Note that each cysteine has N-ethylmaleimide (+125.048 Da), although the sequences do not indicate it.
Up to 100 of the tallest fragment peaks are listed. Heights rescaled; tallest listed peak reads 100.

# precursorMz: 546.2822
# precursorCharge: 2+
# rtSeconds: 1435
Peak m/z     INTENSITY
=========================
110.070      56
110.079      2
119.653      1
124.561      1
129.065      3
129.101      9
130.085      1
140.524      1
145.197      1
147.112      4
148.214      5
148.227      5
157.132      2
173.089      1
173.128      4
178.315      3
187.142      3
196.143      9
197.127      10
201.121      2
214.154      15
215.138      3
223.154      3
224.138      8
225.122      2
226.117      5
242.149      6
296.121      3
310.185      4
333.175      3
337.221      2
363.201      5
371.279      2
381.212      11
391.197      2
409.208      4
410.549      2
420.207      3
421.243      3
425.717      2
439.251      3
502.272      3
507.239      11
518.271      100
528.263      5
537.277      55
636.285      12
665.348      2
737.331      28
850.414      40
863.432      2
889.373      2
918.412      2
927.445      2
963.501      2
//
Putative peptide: QILTESSGEK, 99%
Mods: none; Chemical formula: C45H78N12O19; Monoisotopic mass: 1090.5506 Da; Backbone bonds with an ion: 8 of 9; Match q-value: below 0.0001; Observed mass: 1090.550 Da; Cleavage: one end was not made by the enzyme
Matched peaks: 147.112 is y(1); 333.175 is y(3); 420.207 is y(4); 507.239 is y(5); 636.285 is y(6); 737.331 is y(7); 850.414 is y(8); 425.717 is y(8)++; 963.501 is y(9); 242.149 is b(2); 129.101 is y(1)-H2O; 130.085 is y(1)-NH3; 224.138 is b(2)-H2O; 225.122 is b(2)-NH3; 337.221 is b(3)-H2O; 439.251 is b(4)-NH3; 927.445 is b(9)-H2O; 214.154 is a(2); 537.277 is precursor-H2O++; 187.142 is int(LT-CO); 197.127 is int(LT-H2O); 215.138 is int(LT)

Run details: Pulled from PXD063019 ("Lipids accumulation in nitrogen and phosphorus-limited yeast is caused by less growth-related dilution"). The study's record names Yarrowia lipolytica and Rhodotorula toruloides. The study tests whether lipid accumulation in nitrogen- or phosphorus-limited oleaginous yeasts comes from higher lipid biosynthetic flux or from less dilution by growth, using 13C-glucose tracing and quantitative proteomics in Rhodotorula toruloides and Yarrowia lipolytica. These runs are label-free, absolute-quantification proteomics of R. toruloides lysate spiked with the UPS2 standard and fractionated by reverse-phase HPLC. Conditions of this sample: strain: IFO0880; material: cells; method: label-free data-dependent acquisition, Orbitrap Fusion Lumos. The protein sample was treated with trypsin for digestion. The experiment used HCD for fragmentation.